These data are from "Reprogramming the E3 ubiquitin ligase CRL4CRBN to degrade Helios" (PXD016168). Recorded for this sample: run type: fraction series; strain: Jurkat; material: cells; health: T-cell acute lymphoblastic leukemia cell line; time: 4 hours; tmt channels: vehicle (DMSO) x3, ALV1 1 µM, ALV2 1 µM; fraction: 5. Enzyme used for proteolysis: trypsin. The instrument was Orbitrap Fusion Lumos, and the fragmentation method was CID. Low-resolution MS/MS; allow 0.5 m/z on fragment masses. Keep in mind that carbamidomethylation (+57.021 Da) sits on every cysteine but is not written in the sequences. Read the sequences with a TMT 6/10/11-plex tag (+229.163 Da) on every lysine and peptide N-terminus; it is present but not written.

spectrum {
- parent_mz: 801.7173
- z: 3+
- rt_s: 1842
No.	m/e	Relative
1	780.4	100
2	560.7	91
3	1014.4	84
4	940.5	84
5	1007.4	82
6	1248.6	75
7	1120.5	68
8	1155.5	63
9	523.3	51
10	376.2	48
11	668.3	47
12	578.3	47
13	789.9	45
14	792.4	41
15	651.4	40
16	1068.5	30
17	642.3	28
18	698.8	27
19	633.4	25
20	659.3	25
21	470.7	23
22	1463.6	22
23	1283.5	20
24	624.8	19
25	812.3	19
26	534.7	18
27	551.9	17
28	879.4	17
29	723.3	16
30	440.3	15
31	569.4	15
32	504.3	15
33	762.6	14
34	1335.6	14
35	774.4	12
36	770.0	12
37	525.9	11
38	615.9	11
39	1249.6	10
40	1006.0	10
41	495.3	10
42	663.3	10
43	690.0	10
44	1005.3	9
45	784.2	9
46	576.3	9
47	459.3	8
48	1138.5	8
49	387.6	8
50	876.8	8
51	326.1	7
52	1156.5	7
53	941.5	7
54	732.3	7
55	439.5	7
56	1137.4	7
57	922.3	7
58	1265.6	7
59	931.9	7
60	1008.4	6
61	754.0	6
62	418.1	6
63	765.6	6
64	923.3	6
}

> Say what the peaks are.
| m/z | ion |
|---|---|
| 326.1 | y3 2+ |
| 376.2 | y1 |
| 440.3 | b6 2+ |
| 470.7 | y5 2+ |
| 504.3 | b7 2+ |
| 523.3 | y2 |
| 534.7 | y6 2+ |
| 551.9 | b8-H2O 2+ |
| 560.7 | b8 2+ |
| 576.3 | b3 |
| 578.3 | y7 2+ |
| 615.9 | b9-H2O 2+ |
| 624.8 | b9 2+ |
| 633.4 | y8-H2O 2+ or y3-H2O |
| 642.3 | y8 2+ |
| 651.4 | y3 |
| 659.3 | b10-H2O 2+ |
| 663.3 | b4 |
| 668.3 | b10 2+ |
| 690.0 | y9-H2O 2+ |
| 698.8 | y9 2+ |
| 723.3 | b11-H2O 2+ |
| 732.3 | b11 2+ |
| 754.0 | y10-H2O 2+ |
| 774.4 | b5-H2O |
| 780.4 | y4 |
| 792.4 | b5 |
| 812.3 | b12 2+ |
| 876.8 | b13 2+ |
| 879.4 | b6 |
| 922.3 | y5-H2O |
| 931.9 | b14-H2O 2+ |
| 940.5 | y5 |
| 941.5 | y5 13C |
| 1007.4 | b7 |
| 1008.4 | b7 13C |
| 1014.4 | b15 2+ |
| 1068.5 | y6 |
| 1120.5 | b8 |
| 1137.4 | y7-H2O |
| 1138.5 | y7-NH3 |
| 1155.5 | y7 |
| 1156.5 | y7 13C |
| 1248.6 | b9 |
| 1249.6 | b9 13C |
| 1265.6 | y8-H2O |
| 1283.5 | y8 |
| 1335.6 | b10 |
| 1463.6 | b11 |

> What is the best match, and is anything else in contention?
VSCSESQLQSQCEQM[+15.9949]K
Chance of being right: 99%